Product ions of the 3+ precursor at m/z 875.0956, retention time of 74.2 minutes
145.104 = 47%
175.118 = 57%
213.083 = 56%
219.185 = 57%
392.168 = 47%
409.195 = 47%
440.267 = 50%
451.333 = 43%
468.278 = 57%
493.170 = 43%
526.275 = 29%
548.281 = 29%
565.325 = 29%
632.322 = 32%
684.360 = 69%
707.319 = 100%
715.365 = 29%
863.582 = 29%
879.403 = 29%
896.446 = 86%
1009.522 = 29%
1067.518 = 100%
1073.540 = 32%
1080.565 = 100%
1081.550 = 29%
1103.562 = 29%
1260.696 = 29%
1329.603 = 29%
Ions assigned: 707.319 -> y(5)+; 1067.518 -> y(8)+; 1080.565 -> b(7)+; 896.446 -> b(5)+; 684.360 -> b(3)+; 175.118 -> y(1)+; 468.278 -> b(1)+; 1009.522 -> b(6)+; 1329.603 -> y(10)+
Ranked matches: {"(itraq8)-YSEPDLAVDFDNFVC(cam)C(cam)LVR": "99%"}
Modifications: an iTRAQ 8-plex tag on the N-terminus, carbamidomethylation on C15 and carbamidomethylation on C16 | Chemical formula: C109[13C]7H175N28[15N]O36S2 | Calculated monoisotopic mass: 2622.2401 Da | Error: +9.5 ppm | Explained intensity: 47% | From protein: Calpain-1 catalytic subunit (Capn1, P97571) | Organism: Rattus norvegicus | Neutral mass: 2622.265 Da | Order taken from the database: S2-E3, P4-D5, V8-D9, F10-D11, N12-V14, C15-V18

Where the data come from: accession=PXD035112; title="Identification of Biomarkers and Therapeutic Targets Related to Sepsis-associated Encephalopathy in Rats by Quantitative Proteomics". This one is from Rattus norvegicus. Sample details: strain: Sprague-Dawley; material: whole brain tissue; time: 24 h after surgery; mixed groups: cecal ligation and puncture sepsis and sham surgery. The sample was digested using trypsin. Spectrometer: TripleTOF 5600.